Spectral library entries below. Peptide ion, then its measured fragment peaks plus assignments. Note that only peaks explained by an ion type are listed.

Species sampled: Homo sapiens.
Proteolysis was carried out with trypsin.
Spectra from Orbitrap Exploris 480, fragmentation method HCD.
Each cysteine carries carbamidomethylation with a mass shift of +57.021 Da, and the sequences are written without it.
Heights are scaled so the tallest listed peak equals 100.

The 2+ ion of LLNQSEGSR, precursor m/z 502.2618
158.093 [2%] [y1-NH3]
175.119 [7%] [y1]
199.181 [54%] [a2]
227.176 [17%] [b2]
228.135 [5%] [internal LN]
243.109 [7%] [internal NQ]
319.174 [12%] [y3]
323.152 [2%] [y6-H2O^2+]
341.220 [2%] [b3]
389.179 [2%] [y7^2+]
430.206 [2%] [y4-H2O]
448.215 [9%] [y4]
493.747 [2%] [p-NH3^2+]
518.222 [1%] [y5-NH3]
535.248 [33%] [y5]
645.297 [3%] [y6-H2O]
646.280 [6%] [y6-NH3]
663.307 [25%] [y6]
759.342 [3%] [y7-H2O]
760.323 [17%] [y7-NH3]
777.350 [100%] [y7]
873.407 [7%] [y8-NH3]
890.433 [19%] [y8]
Confidence: 99%

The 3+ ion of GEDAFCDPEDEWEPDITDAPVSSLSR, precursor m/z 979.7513
120.081 [9%] [immonium F]
159.078 [4%] [a2]
159.092 [32%] [immonium W]
169.134 [6%] [internal PV-CO]
175.119 [8%] [y1]
185.092 [8%] [internal DP-CO]
187.072 [7%] [b2]
197.129 [4%] [internal PV]
201.124 [5%] [internal SL]
213.087 [52%] [internal DP]
217.082 [5%] [internal TD]
227.103 [4%] [internal PE]
262.151 [4%] [y2]
302.098 [14%] [b3]
316.130 [5%] [internal EW]
326.171 [18%] [internal PDI]
342.130 [11%] [internal DPE]
373.135 [8%] [b4]
373.214 [12%] [y7^2+]
423.133 [5%] [internal FCD]
427.218 [7%] [internal PDIT]
462.267 [6%] [y4]
471.172 [9%] [internal PEDE]
492.209 [5%] [a5]
520.203 [9%] [b5]
542.245 [14%] [internal PDITD]
549.299 [16%] [y5]
613.283 [6%] [internal PDITDA]
648.367 [6%] [y6]
657.248 [8%] [internal PEDEW]
679.351 [23%] [y13^2+]
680.235 [5%] [b6]
745.420 [100%] [y7]
786.294 [18%] [internal PEDEWE]
795.260 [9%] [b7]
816.457 [57%] [y8]
931.484 [48%] [y9]
1032.532 [72%] [y10]
1145.615 [18%] [y11]
1247.416 [5%] [b11-H2O]
1260.643 [12%] [y12]
1265.424 [15%] [b11]
1339.688 [5%] [y13-H2O]
1357.696 [71%] [y13]
1433.490 [4%] [b12-H2O]
1451.503 [8%] [b12]
1486.739 [7%] [y14]
1562.533 [5%] [b13-H2O]
1580.550 [12%] [b13]
Confidence: 99%

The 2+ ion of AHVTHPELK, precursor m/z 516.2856
129.103 [39%] [y1-H2O]
130.087 [15%] [y1-NH3]
147.113 [34%] [y1]
181.109 [22%] [a2]
209.092 [7%] [internal PE-H2O]
209.104 [100%] [b2]
209.140 [5%] [internal HV-CO]
227.103 [10%] [internal PE]
237.135 [6%] [internal HV]
239.114 [6%] [internal TH]
260.198 [26%] [y2]
303.177 [8%] [y5-H2O^2+]
308.172 [27%] [b3]
338.183 [10%] [internal HVT]
340.187 [12%] [internal PEL]
386.692 [10%] [b7^2+]
409.219 [8%] [b4]
480.768 [30%] [y8^2+]
486.293 [60%] [y4]
518.284 [9%] [a5]
528.270 [8%] [b5-H2O]
546.279 [11%] [b5]
623.351 [10%] [y5]
724.402 [36%] [y6]
772.375 [8%] [b7]
823.470 [60%] [y7]
Confidence: 99%

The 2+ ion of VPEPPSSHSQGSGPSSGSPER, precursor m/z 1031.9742
169.134 [6%] [a2]
175.119 [6%] [y1]
197.128 [4%] [b2]
199.108 [2%] [internal PE-CO]
227.102 [4%] [internal PE]
282.145 [1%] [internal PPS]
308.159 [2%] [b3-H2O]
324.155 [2%] [internal PEP]
326.170 [4%] [b3]
401.214 [3%] [y3]
506.234 [2%] [internal PPSSH]
545.265 [2%] [y5]
772.334 [2%] [y16^2+]
803.401 [1%] [a8]
816.375 [2%] [y8]
820.868 [8%] [y17^2+]
831.390 [2%] [b8]
860.388 [9%] [y18-H2O^2+]
869.394 [100%] [y18^2+]
873.400 [4%] [y9]
924.906 [7%] [y19-H2O^2+]
925.410 [10%] [y19-NH3^2+]
960.427 [2%] [y10]
973.928 [2%] [y20-NH3^2+]
982.442 [8%] [y20^2+]
982.943 [13%] [y20^2+ isotope]
1017.462 [9%] [y11]
1022.967 [3%] [p-H2O^2+]
1023.476 [7%] [p-NH3^2+]
1145.515 [3%] [y12]
1232.548 [10%] [y13]
1369.599 [5%] [y14]
1456.627 [3%] [y15]
1543.658 [2%] [y16]
1640.732 [8%] [y17]
1641.729 [9%] [y17 isotope]
1737.777 [7%] [y18]
1866.793 [3%] [y19]
1867.804 [5%] [y19 isotope]
Confidence: 99%